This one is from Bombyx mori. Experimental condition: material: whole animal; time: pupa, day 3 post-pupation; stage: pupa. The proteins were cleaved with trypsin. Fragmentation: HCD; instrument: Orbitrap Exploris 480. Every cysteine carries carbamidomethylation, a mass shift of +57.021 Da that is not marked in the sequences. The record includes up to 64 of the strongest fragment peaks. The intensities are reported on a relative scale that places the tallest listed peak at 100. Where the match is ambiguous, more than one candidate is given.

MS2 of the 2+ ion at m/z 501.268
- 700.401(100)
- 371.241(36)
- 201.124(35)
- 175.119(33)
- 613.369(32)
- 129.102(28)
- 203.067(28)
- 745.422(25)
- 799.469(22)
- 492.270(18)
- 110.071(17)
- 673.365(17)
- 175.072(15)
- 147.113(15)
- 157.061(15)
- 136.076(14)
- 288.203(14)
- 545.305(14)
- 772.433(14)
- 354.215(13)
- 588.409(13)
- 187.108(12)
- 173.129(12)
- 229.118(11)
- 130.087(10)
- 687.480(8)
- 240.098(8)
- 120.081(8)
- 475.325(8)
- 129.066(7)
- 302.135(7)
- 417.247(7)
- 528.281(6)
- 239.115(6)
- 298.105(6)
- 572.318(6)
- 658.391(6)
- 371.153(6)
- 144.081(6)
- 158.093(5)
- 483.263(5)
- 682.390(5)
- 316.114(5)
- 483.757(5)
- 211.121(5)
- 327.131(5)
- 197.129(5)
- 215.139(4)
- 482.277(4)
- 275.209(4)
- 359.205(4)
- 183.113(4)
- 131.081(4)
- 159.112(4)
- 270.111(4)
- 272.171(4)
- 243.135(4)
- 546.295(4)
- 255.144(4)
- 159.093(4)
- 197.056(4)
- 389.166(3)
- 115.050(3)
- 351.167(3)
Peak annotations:
y1-NH3 158.093
internal VS-CO 159.112
internal SL-CO 173.129
a2 175.072
y1 175.119
internal SL-H2O 183.113
internal VS 187.108
internal PV 197.129
internal SL 201.124
b2 203.067
internal LE-CO 215.139
internal LE 243.135
b3 302.135
y3-NH3 354.215
b4-H2O 371.153
y3 371.241
b4 389.166
y4-H2O 482.277
y5 613.369
y6-H2O 682.390
y6 700.401
y7 799.469
Best match: SDVSLEPVR
P(correct): 99%
Mods: none
Protein: PPM-type phosphatase domain-containing protein (A0A8R2LXC6)
Protein's organism: Bombyx mori
Measured neutral mass: 1000.521 Da